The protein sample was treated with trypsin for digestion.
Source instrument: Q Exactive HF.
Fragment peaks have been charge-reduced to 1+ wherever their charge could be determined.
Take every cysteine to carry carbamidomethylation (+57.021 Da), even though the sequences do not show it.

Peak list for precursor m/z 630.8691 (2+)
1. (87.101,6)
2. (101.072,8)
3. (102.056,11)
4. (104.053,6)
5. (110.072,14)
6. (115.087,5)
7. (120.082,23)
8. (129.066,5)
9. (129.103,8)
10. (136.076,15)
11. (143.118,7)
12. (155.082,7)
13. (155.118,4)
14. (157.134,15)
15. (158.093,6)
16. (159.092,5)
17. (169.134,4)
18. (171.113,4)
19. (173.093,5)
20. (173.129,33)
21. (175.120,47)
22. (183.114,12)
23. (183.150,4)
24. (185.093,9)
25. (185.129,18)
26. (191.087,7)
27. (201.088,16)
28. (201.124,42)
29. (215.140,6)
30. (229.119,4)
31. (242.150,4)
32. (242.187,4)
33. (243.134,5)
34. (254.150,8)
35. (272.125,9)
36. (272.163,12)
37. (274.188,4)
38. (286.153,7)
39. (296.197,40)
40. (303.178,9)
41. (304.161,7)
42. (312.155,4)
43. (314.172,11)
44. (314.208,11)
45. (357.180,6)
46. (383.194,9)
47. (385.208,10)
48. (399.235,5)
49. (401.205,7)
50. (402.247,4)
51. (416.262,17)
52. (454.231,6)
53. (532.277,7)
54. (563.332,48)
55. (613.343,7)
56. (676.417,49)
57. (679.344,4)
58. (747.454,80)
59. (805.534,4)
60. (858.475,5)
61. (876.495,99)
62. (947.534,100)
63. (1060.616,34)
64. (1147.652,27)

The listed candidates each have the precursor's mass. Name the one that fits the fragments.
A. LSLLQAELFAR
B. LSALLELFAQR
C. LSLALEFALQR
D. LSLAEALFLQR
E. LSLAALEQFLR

D; LSLAEALFLQR.

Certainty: near certain
Marked peaks: 947.534 is y8, 876.495 is y7, 747.454 is y6, 676.417 is y5, 563.332 is y4, 175.120 is y1, 201.124 is b2, 296.197 is b3-H2O, 1060.616 is y9, 173.129 is a2, 1147.652 is y10, 120.082 is imm. F, 185.129 is internal LA, 416.262 is y3, 201.088 is internal AE, 157.134 is internal LA-CO, 183.114 is b2-H2O, 272.163 is internal SLA, 314.172 is internal LAE, 102.056 is imm. E, 314.208 is b3, 385.208 is internal LAEA, 303.178 is y2, 272.125 is internal AEA, 101.072 is imm. Q, 254.150 is internal SLA-H2O, 286.153 is y2-NH3, 401.205 is internal SLAE, 158.093 is y1-NH3, 399.235 is y3-NH3, 173.093 is internal AE-CO, 242.150 is internal LQ